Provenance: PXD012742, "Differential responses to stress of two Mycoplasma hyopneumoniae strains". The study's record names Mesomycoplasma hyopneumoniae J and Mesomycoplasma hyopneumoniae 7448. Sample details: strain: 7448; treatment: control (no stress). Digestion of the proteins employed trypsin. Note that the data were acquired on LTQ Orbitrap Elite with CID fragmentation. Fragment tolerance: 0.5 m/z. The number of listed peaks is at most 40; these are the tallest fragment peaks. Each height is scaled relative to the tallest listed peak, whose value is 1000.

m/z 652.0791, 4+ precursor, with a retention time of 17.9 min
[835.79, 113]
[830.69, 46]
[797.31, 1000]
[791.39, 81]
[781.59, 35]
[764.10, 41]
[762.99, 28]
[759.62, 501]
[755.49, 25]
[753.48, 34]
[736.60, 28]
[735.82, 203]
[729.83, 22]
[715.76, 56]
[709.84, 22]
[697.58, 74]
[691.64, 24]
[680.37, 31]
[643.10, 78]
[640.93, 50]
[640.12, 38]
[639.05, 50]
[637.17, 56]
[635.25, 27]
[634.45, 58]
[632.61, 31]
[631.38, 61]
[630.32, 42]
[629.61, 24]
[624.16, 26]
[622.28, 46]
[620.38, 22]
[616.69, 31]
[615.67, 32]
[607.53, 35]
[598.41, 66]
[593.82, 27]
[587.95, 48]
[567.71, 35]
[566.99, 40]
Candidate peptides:
1. TDLADNSTKNDATNTVLAQEKEVK: firm, 99%
PTMs: none; Calculated monoisotopic mass: 2604.2879 Da; Bond coverage: 4 of 23; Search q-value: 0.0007; From protein: Large ribosomal subunit protein uL22 (rplV, Q4A8H6); Protein's organism: Mesomycoplasma hyopneumoniae; Neutral mass: 2604.287 Da
Fragment matches: y20 3+ 735.82 | y21 3+ 759.62 | y22 3+ 797.31 | y23 3+ 835.79